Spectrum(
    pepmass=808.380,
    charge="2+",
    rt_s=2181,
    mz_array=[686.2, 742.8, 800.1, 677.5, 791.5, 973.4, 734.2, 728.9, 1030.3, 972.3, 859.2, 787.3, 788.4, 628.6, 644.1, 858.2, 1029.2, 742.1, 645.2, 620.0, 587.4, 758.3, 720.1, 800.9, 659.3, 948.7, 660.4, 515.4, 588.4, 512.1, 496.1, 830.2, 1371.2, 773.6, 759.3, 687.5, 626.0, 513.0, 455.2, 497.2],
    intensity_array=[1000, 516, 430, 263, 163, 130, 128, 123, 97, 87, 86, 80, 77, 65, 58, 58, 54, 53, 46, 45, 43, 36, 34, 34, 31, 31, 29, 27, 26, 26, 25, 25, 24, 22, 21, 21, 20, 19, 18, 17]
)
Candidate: (tmt)-HEYQANGPEDLN (99%)
Modified residues: a TMT 6/10/11-plex tag on the N-terminus
Chemical formula: C66[13C]4H103N18[15N]O25
Theoretical neutral mass: 1614.7477 Da
Source protein: Destrin (Dstn, Q9R0P5)
Protein positions: 133-144
Organism: Mus musculus
Observed mass: 1614.745 Da
Cleavage: one end was not made by the enzyme
Labelled peaks:
| m/z | ion |
|---|---|
| 496.1 | b2 |
| 587.4 | y5 |
| 626.0 | y6-H2O |
| 644.1 | y6 |
| 659.3 | b3 |
| 686.2 | b10²⁺ |
| 742.8 | b11²⁺ |
| 758.3 | y7 |
| 787.3 | b4 |
| 800.1 | parent-NH3²⁺ |
| 830.2 | a5 |
| 858.2 | b5 |
| 972.3 | b6 |
| 1029.2 | b7 |

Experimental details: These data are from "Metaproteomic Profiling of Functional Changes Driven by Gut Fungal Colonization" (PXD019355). The sample originates from Mus musculus. Jejunal tissue lysed by bead-beating, trypsin digested, TMT 6-plex labelled, C18 nanoLC 120 min gradient, Orbitrap Fusion Lumos with MS2 and MS3 (SPS) acquisition. Recorded for this sample: material: jejunal tissue. The peptides come from proteins digested with trypsin. Acquired on Orbitrap Fusion Lumos with CID. Fragment m/z values are accurate only to about 0.5.